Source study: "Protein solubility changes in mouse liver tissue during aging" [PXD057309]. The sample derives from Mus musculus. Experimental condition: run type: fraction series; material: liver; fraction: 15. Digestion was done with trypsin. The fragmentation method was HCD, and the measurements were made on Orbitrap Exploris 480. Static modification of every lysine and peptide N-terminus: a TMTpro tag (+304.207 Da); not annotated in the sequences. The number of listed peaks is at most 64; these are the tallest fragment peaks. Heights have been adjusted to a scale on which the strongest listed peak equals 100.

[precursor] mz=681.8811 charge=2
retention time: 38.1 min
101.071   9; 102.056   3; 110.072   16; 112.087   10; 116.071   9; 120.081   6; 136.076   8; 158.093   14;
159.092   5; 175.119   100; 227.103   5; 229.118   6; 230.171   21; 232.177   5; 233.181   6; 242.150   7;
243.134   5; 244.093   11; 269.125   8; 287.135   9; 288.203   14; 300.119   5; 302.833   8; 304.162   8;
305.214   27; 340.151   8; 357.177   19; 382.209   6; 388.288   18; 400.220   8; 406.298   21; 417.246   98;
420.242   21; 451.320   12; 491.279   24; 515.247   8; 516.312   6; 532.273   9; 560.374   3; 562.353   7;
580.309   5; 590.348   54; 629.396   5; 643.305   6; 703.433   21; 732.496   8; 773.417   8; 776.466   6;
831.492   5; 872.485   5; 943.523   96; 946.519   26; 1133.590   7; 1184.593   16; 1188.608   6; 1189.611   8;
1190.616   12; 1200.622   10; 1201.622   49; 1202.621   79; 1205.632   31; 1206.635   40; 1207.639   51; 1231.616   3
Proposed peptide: DAVIQDLER 99%
Formula: C52[13C]7H100N14[15N]2O20; Monoisotopic mass: 1361.7475 Da; Mass error: +0.1 ppm; Intensity explained: 54%; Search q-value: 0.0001; Order not fixed by the main ion series: none
Annotation:
| m/z | ion |
|---|---|
| 101.07 | Q immonium |
| 102.06 | E immonium |
| 112.09 | R-NH3 immonium |
| 158.09 | y1-NH3 |
| 175.12 | y1 |
| 229.12 | int(DL) |
| 242.15 | int(IQ) |
| 243.13 | int(LE) |
| 244.09 | int(QD) |
| 287.14 | y2-NH3 |
| 304.16 | y2 |
| 305.21 | tag ion |
| 357.18 | int(IQD) |
| 400.22 | y3-NH3 |
| 417.25 | y3 |
| 420.24 | b1 |
| 491.28 | b2 |
| 515.25 | y4-NH3 |
| 532.27 | y4 |
| 562.35 | a3 |
| 590.35 | b3 |
| 643.31 | y5-NH3 |
| 703.43 | b4 |
| 773.42 | y6 |
| 831.49 | b5 |
| 872.49 | y7 |
| 943.52 | y8 |
| 946.52 | b6 |